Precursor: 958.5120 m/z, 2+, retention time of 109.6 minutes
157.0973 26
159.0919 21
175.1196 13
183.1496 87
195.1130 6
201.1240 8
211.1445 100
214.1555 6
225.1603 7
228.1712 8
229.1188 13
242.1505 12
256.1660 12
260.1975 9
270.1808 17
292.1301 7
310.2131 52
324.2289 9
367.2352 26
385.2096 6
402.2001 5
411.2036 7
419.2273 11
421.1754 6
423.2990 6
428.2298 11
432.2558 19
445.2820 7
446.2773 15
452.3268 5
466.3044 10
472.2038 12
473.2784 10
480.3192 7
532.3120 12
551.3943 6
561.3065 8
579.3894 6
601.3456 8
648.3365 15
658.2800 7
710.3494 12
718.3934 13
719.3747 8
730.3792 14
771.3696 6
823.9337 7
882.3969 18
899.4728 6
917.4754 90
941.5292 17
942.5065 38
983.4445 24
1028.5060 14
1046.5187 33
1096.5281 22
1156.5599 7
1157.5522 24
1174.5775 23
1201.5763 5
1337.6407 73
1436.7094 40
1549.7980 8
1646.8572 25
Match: GVLPIVYQEPTASDWLK
ID confidence: 99%
Modifications: none
Chemical formula: C90H138N20O26
Calculated mass: 1915.0091 Da
Precursor mass error: +0.2 ppm
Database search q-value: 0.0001
Observed mass: 1915.009 Da
Peak labels: [(157.0973, "b2"), (159.0919, "immonium W"), (183.1496, "int(LP-CO)"), (211.1445, "int(LP)"), (260.1975, "y2"), (270.1808, "b3"), (292.1301, "int(YQ)"), (310.2131, "int(VLP)"), (324.2289, "int(LPI)"), (367.2352, "b4"), (421.1754, "int(YQE)"), (423.2990, "int(VLPI)"), (446.2773, "y3"), (452.3268, "a5"), (472.2038, "int(PTASD)"), (473.2784, "int(PIVY)"), (480.3192, "b5"), (551.3943, "a6"), (561.3065, "y4"), (579.3894, "b6"), (648.3365, "y5"), (710.3494, "y12-NH3^2"), (719.3747, "y6"), (730.3792, "int(PIVYQE)"), (823.9337, "y14^2"), (899.4728, "y8-H2O"), (917.4754, "y8"), (1028.5060, "y9-H2O"), (1046.5187, "y9"), (1156.5599, "y10-H2O"), (1157.5522, "y10-NH3"), (1174.5775, "y10"), (1337.6407, "y11"), (1436.7094, "y12"), (1549.7980, "y13"), (1646.8572, "y14")]

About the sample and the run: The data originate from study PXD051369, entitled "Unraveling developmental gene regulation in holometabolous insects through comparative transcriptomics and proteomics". The analysed material came from Bombyx mori. Experimental condition: material: whole animal; time: egg, freshly laid (white); stage: egg. Proteolysis: trypsin. MS instrument: Orbitrap Exploris 480 | fragmentation: HCD.